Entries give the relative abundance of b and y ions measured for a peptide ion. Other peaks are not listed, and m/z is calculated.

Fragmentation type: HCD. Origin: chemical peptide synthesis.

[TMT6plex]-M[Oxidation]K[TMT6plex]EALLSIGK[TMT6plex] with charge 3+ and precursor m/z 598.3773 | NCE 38
273.694 (I=20) = y3²⁺
367.735 (I=30) = b2²⁺
373.752 (I=40) = y5²⁺
376.276 (I=210) = y1
377.206 (I=20) = b1
432.257 (I=130) = b3²⁺
433.297 (I=980) = y2
465.813 (I=20) = y7²⁺
467.775 (I=360) = b4²⁺
524.317 (I=400) = b5²⁺
546.381 (I=470) = y3
580.859 (I=310) = b6²⁺
624.375 (I=210) = b7²⁺
633.413 (I=1000) = y4
680.917 (I=30) = b8²⁺
708.963 (I=190) = y9²⁺
746.497 (I=480) = y5
859.581 (I=130) = y6
930.619 (I=90) = y7
1059.661 (I=40) = y8
1417.849 (I=40) = b9

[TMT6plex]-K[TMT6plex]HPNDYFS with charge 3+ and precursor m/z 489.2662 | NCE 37
106.050 (I=50) = y1
253.118 (I=40) = y2
294.218 (I=30) = b1²⁺
362.747 (I=330) = b2²⁺
468.295 (I=70) = b4²⁺
525.808 (I=1000) = b5²⁺
587.428 (I=30) = b1
607.340 (I=90) = b6²⁺
724.487 (I=20) = b2

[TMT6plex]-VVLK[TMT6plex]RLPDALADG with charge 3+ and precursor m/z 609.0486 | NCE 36
191.066 (I=733) = y2
262.103 (I=200) = y3
329.239 (I=333) = b1
428.307 (I=333) = b2
449.828 (I=200) = b4²⁺
527.879 (I=267) = b5²⁺
541.391 (I=67) = b3
658.304 (I=133) = y7
690.461 (I=1000) = b8²⁺
725.979 (I=666) = b9²⁺
748.954 (I=267) = y12²⁺
782.521 (I=666) = b10²⁺
818.040 (I=333) = b11²⁺

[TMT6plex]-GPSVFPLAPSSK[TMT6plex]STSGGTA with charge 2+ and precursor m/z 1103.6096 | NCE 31
287.192 (I=150) = b1
471.276 (I=200) = b3
570.345 (I=840) = b4
717.413 (I=1000) = b5
813.985 (I=120) = b12²⁺
814.466 (I=180) = b6
857.501 (I=80) = b13²⁺
908.024 (I=110) = b14²⁺
927.550 (I=220) = b7
937.515 (I=110) = y8
951.540 (I=150) = b15²⁺
980.051 (I=70) = b16²⁺
998.587 (I=490) = b8
1008.562 (I=70) = b17²⁺
1024.547 (I=810) = y9
1059.086 (I=100) = b18²⁺
1208.632 (I=670) = y11
1279.669 (I=190) = y12
1489.806 (I=420) = y14
1636.874 (I=80) = y15

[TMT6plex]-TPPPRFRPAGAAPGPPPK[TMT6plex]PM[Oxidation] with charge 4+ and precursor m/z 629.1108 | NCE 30
166.053 (I=20) = y1
263.106 (I=260) = y2
331.218 (I=40) = b1
359.212 (I=20) = y4²⁺
407.738 (I=120) = y5²⁺
456.265 (I=380) = y6²⁺
459.937 (I=30) = b11³⁺
483.616 (I=200) = b12³⁺
484.775 (I=20) = y7²⁺
515.967 (I=130) = b13³⁺
533.302 (I=150) = y8²⁺
534.974 (I=500) = b14³⁺
567.325 (I=700) = b15³⁺
568.820 (I=10) = y9²⁺
599.676 (I=180) = b16³⁺
620.364 (I=40) = y3
632.026 (I=20) = b17³⁺
689.401 (I=40) = b11²⁺
717.417 (I=310) = y4
724.920 (I=430) = b12²⁺
728.409 (I=20) = y19³⁺
751.112 (I=540) = b18³⁺
801.957 (I=1000) = b14²⁺
814.469 (I=440) = y5
850.483 (I=40) = b15²⁺
911.522 (I=50) = y6
968.544 (I=50) = y7
1065.596 (I=30) = y8

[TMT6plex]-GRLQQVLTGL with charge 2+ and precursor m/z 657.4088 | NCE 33
132.102 (I=60) = y1
189.123 (I=140) = y2
290.171 (I=230) = y3
403.255 (I=50) = y4
406.751 (I=200) = b5²⁺
443.293 (I=40) = b2
456.285 (I=540) = b6²⁺
502.324 (I=10) = y5
512.827 (I=1000) = b7²⁺
556.377 (I=20) = b3
563.351 (I=920) = b8²⁺
591.861 (I=510) = b9²⁺
684.435 (I=40) = b4
812.494 (I=40) = b5
911.562 (I=110) = b6
1024.646 (I=130) = b7
1125.694 (I=20) = b8
1182.716 (I=10) = b9

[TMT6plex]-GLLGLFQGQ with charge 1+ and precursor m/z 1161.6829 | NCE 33
287.192 (I=120) = b1
332.156 (I=60) = y3
400.276 (I=510) = b2
513.360 (I=630) = b3
570.381 (I=860) = b4
683.465 (I=1000) = b5
830.534 (I=660) = b6
958.592 (I=570) = b7
1015.614 (I=230) = b8

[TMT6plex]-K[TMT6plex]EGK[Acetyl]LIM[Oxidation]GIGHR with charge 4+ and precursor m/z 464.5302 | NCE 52
156.593 (I=40) = y2²⁺
175.119 (I=680) = y1
185.103 (I=30) = y3²⁺
294.218 (I=50) = b1²⁺
312.178 (I=90) = y2
358.739 (I=280) = b2²⁺
369.199 (I=460) = y3
387.250 (I=290) = b3²⁺
472.302 (I=1000) = b4²⁺
482.283 (I=80) = y4
528.845 (I=190) = b5²⁺
539.305 (I=320) = y5
585.387 (I=20) = b6²⁺
587.428 (I=70) = b1
716.471 (I=60) = b2
773.492 (I=50) = b3
943.598 (I=40) = b4

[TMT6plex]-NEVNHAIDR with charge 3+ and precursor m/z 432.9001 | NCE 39
175.119 (I=680) = y1
290.146 (I=110) = y2
306.167 (I=230) = y5²⁺
344.213 (I=280) = b1
363.188 (I=20) = y6²⁺
403.230 (I=480) = y3
412.217 (I=100) = b5²⁺
412.722 (I=50) = y7²⁺
447.735 (I=30) = b6²⁺
473.256 (I=940) = b2
474.267 (I=1000) = y4
561.791 (I=20) = b8²⁺
572.324 (I=360) = b3
611.326 (I=150) = y5
686.367 (I=580) = b4
725.369 (I=80) = y6

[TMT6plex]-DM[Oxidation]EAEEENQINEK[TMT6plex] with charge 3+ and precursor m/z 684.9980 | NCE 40
345.197 (I=130) = b1
376.276 (I=560) = y1
492.233 (I=100) = b2
505.318 (I=290) = y2
619.361 (I=1000) = y3
621.275 (I=460) = b3
692.312 (I=420) = b4
732.445 (I=300) = y4
821.355 (I=450) = b5
860.504 (I=40) = y5
950.397 (I=280) = b6
1079.440 (I=150) = b7
1193.483 (I=60) = b8

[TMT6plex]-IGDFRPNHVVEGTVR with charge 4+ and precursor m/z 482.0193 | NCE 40
175.119 (I=190) = y1
274.187 (I=30) = y2
343.254 (I=60) = b1
375.235 (I=10) = y3
380.222 (I=30) = y7²⁺
389.547 (I=10) = b8³⁺
400.276 (I=40) = b2
409.740 (I=70) = b5²⁺
432.257 (I=250) = y4
458.266 (I=20) = b6²⁺
515.303 (I=1000) = b3
561.299 (I=350) = y5
583.817 (I=220) = b8²⁺
584.319 (I=130) = b14³⁺
633.351 (I=20) = b9²⁺
660.367 (I=370) = y6
662.371 (I=40) = b4
759.436 (I=50) = y7
1029.568 (I=30) = b7

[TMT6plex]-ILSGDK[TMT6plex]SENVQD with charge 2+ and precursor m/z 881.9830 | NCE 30
262.103 (I=60) = y2
343.254 (I=470) = b1
456.338 (I=270) = b2
536.842 (I=90) = b6²⁺
543.370 (I=110) = b3
580.358 (I=80) = b7²⁺
644.879 (I=350) = b8²⁺
701.901 (I=700) = b9²⁺
715.419 (I=450) = b5
751.435 (I=820) = b10²⁺
815.464 (I=1000) = b11²⁺
1048.547 (I=270) = y7
1220.596 (I=90) = y9
1307.628 (I=180) = y10
1420.712 (I=230) = y11

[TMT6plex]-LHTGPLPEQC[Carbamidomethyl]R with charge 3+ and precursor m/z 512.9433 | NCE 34
175.119 (I=50) = y1
240.660 (I=70) = b2²⁺
291.184 (I=60) = b3²⁺
319.695 (I=260) = b4²⁺
335.150 (I=20) = y2
343.254 (I=90) = b1
345.155 (I=230) = y5²⁺
368.221 (I=320) = b5²⁺
424.763 (I=90) = b6²⁺
450.224 (I=20) = y7²⁺
463.208 (I=110) = y3
480.313 (I=170) = b2
581.361 (I=50) = b3
592.251 (I=100) = y4
638.382 (I=260) = b4
689.304 (I=1000) = y5
802.388 (I=70) = y6
848.519 (I=40) = b6
899.440 (I=90) = y7
956.462 (I=50) = y8